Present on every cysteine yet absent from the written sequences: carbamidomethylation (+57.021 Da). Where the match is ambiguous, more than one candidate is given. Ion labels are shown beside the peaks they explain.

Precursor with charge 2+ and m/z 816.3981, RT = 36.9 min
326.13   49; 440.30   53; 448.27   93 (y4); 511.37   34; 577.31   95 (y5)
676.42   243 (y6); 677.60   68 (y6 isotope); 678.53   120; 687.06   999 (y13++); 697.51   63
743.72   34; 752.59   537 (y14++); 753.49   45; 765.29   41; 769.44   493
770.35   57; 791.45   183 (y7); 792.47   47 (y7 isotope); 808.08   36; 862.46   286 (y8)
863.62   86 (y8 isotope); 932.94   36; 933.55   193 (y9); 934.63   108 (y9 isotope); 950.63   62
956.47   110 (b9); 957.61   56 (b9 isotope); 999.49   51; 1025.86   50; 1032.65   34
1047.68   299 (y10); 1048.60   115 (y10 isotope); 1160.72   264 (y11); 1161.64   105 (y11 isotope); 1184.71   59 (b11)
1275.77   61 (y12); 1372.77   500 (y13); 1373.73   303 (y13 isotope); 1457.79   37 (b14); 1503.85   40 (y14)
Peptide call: KMPDLNAADVEAAMR
Probability correct: 99%
Other contenders: none found
Modified residues: none | Chemical formula: C67H114N20O23S2 | Monoisotopic mass: 1630.7807 Da | Precursor error: +0.6 ppm | Share of listed intensity explained: 80% | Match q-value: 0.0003 | Organism: Bacillus subtilis | Peptide ends: one end was not made by the enzyme | Residues whose order the peaks leave open: A12-M14

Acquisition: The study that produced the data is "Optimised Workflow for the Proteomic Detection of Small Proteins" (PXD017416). Taxon: Bacillus subtilis subsp. subtilis str. 168. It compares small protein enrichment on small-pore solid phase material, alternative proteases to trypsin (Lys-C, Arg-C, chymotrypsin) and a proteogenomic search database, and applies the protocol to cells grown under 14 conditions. Sample conditions: strain: 168 trp+; material: cells (intracellular proteins); extract: Arg-C digest; method: LTQ Orbitrap Elite, CID. Digestion was done with trypsin. Frag. method: CID. Expect fragment mass errors of up to 0.5 m/z.